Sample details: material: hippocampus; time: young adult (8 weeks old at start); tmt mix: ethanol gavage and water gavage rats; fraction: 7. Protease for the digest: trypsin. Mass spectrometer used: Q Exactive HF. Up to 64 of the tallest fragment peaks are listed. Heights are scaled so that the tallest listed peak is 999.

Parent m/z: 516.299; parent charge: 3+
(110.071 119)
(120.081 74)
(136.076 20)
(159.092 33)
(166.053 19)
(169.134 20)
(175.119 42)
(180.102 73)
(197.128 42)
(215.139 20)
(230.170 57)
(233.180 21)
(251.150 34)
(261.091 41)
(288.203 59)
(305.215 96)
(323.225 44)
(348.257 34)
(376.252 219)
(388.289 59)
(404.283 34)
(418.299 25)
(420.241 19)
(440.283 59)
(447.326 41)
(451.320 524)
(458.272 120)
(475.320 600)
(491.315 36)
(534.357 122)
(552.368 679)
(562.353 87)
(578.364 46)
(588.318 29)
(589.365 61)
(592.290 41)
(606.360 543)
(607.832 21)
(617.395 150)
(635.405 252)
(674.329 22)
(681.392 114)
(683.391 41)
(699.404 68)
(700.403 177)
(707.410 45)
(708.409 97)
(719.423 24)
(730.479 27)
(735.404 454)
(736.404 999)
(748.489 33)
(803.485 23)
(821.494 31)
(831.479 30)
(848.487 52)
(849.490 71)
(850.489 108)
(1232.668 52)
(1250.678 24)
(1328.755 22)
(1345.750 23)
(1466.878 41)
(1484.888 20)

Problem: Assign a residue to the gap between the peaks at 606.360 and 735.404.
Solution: The spacing comes out at 129.044. That corresponds to glutamate (E), residue mass 129.043.

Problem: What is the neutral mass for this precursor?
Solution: (m/z − 1.00728) × 3 = 1545.875 Da.

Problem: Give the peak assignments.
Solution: int(ME) at 261.091; cleaved tag at 305.215; a1 at 348.257; b1 at 376.252; a2 at 447.326; y1 at 451.320; b2 at 475.320; y2-H2O at 534.357; y2 at 552.368; a3 at 578.364; b3 at 606.360; y3-CH4SO at 635.405; y3-H2O at 681.392; y3 at 699.404; a4 at 707.410; b4 at 735.404; y4-CH4SO at 748.489; b5 at 848.487

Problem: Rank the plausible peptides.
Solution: (tmtpro)-AVMEIM(ox)TK(tmtpro)
Posterior probability: 99%
Lower-ranked matches: none

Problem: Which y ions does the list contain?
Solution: y1, y2 and y3.